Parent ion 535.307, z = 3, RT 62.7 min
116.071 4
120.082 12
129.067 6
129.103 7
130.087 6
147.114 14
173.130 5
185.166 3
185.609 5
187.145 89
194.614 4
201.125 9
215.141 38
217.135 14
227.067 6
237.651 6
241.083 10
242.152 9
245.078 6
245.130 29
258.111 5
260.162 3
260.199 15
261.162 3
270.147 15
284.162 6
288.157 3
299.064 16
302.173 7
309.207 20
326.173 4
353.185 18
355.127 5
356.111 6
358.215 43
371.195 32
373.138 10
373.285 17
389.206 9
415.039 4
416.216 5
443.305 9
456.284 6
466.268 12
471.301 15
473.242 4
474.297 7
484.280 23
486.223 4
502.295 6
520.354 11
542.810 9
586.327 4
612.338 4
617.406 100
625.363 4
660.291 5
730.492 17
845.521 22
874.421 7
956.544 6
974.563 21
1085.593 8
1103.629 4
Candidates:
  TISSIQEDLPFLLK (very strong)
Formula: C74H122N16O23 | Source protein: Protocadherin beta-16 (PCDHB16, Q9NRJ7) | Organism: Homo sapiens | Precursor neutral mass: 1602.899 Da
What each peak is:
ion	m/z
y(1)	147.11
y(2)	260.20
y(3)	373.29
y(3)^2	187.15
y(4)	520.35
y(5)	617.41
y(5)^2	309.21
y(6)	730.49
y(7)	845.52
y(8)	974.56
b(2)	215.14
b(3)	302.17
b(4)	389.21
b(5)	502.30
b(8)	874.42
y(1)-H2O	129.10
y(1)-NH3	130.09
y(8)-H2O	956.54
y(9)-NH3	1085.59
y(9)-H2O^2	542.81
b(3)-H2O	284.16
b(4)-H2O	371.20
b(5)-H2O	484.28
b(6)-H2O	612.34
a(5)	474.30
internal IS-CO	173.13
internal IS	201.13
internal PF-CO	217.14
internal ED-H2O	227.07
internal IQ	242.15
internal ED	245.08
internal PF	245.13
internal QE	258.11
internal FL	261.16
internal ISS-H2O	270.15
internal ISS	288.16
internal DLP	326.17
internal QED-H2O	355.13
internal LPF	358.22
internal QED	373.14
internal SSIQ	416.22
internal LPFL	471.30
internal DLPF	473.24
internal IQED	486.22
Imm-F	120.08

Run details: Sample from Homo sapiens. The proteins underwent trypsin digestion. How were the ions fragmented? By HCD.